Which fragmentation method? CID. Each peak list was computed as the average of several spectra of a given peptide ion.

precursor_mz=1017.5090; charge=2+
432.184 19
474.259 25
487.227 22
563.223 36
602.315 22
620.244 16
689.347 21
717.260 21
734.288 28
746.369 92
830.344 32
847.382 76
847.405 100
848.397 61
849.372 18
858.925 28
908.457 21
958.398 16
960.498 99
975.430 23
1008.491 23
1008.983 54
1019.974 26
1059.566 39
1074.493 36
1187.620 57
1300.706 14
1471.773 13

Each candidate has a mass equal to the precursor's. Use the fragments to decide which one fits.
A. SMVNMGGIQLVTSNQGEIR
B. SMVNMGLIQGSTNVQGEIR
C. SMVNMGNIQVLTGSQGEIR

The answer is C. Matched b and y ions by option: 8 for A, 8 for B and 17 for C.

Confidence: almost certain, 99%
Annotation: 432.184: b4+; 474.259: y4+; 563.223: b5+; 602.315: y5+; 620.244: b6+; 689.347: y6+; 717.260: b7-NH3+; 734.288: b7+; 746.369: y7+; 830.344: b8-NH3+; 847.405: y8+; 848.397: y8+ iso1; 858.925: y16++; 908.457: y17++; 958.398: b9-NH3+; 960.498: y9+; 975.430: b9+; 1008.491: parent-H2O++; 1008.983: parent-NH3++; 1059.566: y10+; 1074.493: b10+; 1300.706: y12+; 1471.773: y14+